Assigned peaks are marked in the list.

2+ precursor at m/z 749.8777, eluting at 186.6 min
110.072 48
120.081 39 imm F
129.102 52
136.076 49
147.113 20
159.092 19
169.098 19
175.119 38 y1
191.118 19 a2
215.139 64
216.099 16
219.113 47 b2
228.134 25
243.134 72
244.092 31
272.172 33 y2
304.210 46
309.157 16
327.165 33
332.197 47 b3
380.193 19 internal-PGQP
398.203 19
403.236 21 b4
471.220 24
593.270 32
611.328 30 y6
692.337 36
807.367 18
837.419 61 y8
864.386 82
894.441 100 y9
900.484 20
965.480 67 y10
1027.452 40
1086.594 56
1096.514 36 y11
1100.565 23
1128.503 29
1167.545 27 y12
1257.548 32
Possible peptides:
#1 AFIAMAGPEGPGQPR [99%]
Modified residues: none | Theoretical neutral mass: 1497.7398 Da | Mass error: +0.7 ppm | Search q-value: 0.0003 | Organism: Callithrix jacchus

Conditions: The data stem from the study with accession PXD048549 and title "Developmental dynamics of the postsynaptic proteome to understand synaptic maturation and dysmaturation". Species in the dataset: Callithrix jacchus and Mus musculus. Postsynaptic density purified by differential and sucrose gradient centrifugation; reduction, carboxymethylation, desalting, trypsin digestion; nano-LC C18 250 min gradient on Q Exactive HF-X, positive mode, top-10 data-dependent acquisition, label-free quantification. Recorded for this sample: health: normal; time: adult; extract: postsynaptic density fraction. Digestion was done with trypsin. Spectra were acquired by HCD fragmentation; the instrument was Q Exactive HF-X.